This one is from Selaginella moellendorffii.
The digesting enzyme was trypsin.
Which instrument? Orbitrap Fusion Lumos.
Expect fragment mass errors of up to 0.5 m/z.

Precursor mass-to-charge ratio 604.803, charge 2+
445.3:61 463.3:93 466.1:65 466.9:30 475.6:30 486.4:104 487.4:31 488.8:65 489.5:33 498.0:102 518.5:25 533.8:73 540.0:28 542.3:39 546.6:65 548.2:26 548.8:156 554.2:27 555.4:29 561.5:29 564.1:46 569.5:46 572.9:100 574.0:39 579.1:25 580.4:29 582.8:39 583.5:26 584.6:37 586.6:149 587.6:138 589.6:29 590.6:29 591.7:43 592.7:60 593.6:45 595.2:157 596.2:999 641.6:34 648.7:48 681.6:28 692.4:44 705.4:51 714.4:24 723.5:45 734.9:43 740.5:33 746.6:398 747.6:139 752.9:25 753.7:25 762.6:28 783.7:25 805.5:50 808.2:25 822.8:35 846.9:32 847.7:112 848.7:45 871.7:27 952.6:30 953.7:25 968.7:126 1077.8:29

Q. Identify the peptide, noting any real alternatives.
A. VDM[+15.9949]TPYPTLR (confidence 0.98)

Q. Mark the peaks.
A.
b(4)-H2O 445.3
b(4) 463.3
y(4) 486.4
y(4) M+1 487.4
y(8)^2 498.0
b(5)-H2O 542.3
p-H2O^2 596.2
b(6)-H2O 705.4
b(6) 723.5
y(6) 746.6
y(6) M+1 747.6
y(7) 847.7
y(7) M+1 848.7

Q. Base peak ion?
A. The identity of the m/z 596.2 peak is p-H2O^2: the whole peptide after loss of water.

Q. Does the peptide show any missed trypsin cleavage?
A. Missed sites: 0.